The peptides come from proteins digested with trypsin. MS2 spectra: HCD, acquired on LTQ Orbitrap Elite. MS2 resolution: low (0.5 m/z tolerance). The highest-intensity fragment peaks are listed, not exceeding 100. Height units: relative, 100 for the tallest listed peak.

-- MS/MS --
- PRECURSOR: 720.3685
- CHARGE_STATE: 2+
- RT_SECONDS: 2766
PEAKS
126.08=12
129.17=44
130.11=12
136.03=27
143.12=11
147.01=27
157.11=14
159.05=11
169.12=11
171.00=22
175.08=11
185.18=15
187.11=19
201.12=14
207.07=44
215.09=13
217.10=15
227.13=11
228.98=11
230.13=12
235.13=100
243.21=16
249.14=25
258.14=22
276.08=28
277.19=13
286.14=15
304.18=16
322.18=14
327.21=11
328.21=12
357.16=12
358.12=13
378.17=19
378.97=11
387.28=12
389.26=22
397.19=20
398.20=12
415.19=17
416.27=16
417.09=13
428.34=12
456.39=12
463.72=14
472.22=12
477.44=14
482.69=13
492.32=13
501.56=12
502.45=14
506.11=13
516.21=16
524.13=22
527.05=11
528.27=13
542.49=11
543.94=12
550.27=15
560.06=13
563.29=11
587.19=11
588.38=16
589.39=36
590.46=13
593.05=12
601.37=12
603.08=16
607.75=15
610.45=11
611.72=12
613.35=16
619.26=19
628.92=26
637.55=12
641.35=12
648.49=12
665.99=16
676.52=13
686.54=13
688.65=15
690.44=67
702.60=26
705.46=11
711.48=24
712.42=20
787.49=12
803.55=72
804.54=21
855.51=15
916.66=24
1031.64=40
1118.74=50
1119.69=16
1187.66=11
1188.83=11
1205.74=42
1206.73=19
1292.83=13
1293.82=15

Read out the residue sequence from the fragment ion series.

The precursor m/z of 720.3685 at charge 2+ translates to a neutral mass of 1438.722 Da.

From the C-terminus, the y series, with water plus one proton (19.018) as its origin:
y1 147.01: +127.99 = K/Q
y2 276.08: +129.07 = E
y3 389.26: +113.18 = L/I
y4 502.45: +113.19 = L/I
y5 589.39: +86.94 = S
y6 690.44: +101.05 = T
y7 803.55: +113.11 = L/I
y8 916.66: +113.11 = L/I
y9 1031.64: +114.98 = D
y10 1118.74: +87.10 = S
y11 1205.74: +87.00 = S
y12 1292.83: +87.09 = S
Last y ion to whole peptide (MH+): 146.90 = perhaps F, or M(+15.99)

From the N-terminus, the b series, with one proton (1.007) as its origin:
b? 235.13: +234.12 = an open gap
b? 322.18: +87.05 = S
b? 524.13: +201.95 = a gap that could be A + M, or C + V, or D + S, or T + T

Reading, N- to C-terminus: <146.90>SSSDLLTSLLE(K/Q) (unresolved stretches are given as masses). L is written for L/I.

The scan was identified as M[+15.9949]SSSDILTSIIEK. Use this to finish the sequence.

Gap 146.90 -> M[+15.9949] (147.035)
Its calculated mass is 1438.723 Da, and the precursor gives 1438.722.

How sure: 99%
Peak annotations:
129.17  y1-H2O
147.01  y1
207.07  a2
217.10  b2-H2O
235.13  b2
258.14  y2-H2O
276.08  y2
304.18  b3-H2O
322.18  b3
389.26  y3
502.45  y4
506.11  b5-H2O
524.13  b5
560.06  y10 2+
589.39  y5
590.46  y5 13C
619.26  b6-H2O
690.44  y6
711.48  parent-H2O 2+
803.55  y7
804.54  y7 13C
916.66  y8
1031.64  y9
1118.74  y10
1119.69  y10 13C
1187.66  y11-H2O
1205.74  y11
1206.73  y11 13C
1292.83  y12